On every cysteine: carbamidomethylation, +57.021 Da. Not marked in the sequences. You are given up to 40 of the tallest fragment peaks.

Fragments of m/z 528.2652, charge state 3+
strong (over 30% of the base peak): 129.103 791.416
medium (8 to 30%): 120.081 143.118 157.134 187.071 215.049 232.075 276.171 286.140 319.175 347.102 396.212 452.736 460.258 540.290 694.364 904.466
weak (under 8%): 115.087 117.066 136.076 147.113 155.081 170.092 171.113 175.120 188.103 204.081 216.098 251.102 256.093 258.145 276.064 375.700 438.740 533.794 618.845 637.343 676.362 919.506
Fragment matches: 175.120: y1; 540.290: y5; 637.343: y6; 319.175: y6(2+); 694.364: y7; 791.416: y8; 396.212: y8(2+); 919.506: y9; 460.258: y9(2+); 533.794: y10(2+); 618.845: y12(2+); 676.362: y13(2+); 232.075: b2; 347.102: b3; 204.081: a2; 143.118: internal-AV-28; 155.081: internal-PG; 171.113: internal-AV; 187.071: internal-DA; 276.064: internal-CD; 276.171: internal-FK; 286.140: internal-DAV; 120.081: imm F
Peptide matches:
#1 ACDAVFKPGPPGNPR: 99%
Formula: C69H107N21O20S; Monoisotopic mass: 1581.7722 Da; Error: +1.0 ppm; Backbone bonds with an ion: 9 of 14; Neutral mass: 1581.774 Da; Order not shown by the fragments: A1-C2, A4-V5, P11-P14

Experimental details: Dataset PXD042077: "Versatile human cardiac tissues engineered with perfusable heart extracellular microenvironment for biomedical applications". Organism of origin: Sus scrofa domesticus. Experimental condition: material: decellularized heart extracellular matrix hydrogel. The proteins had been digested by trypsin. Acquisition details: instrument Q Exactive HF, fragmentation HCD.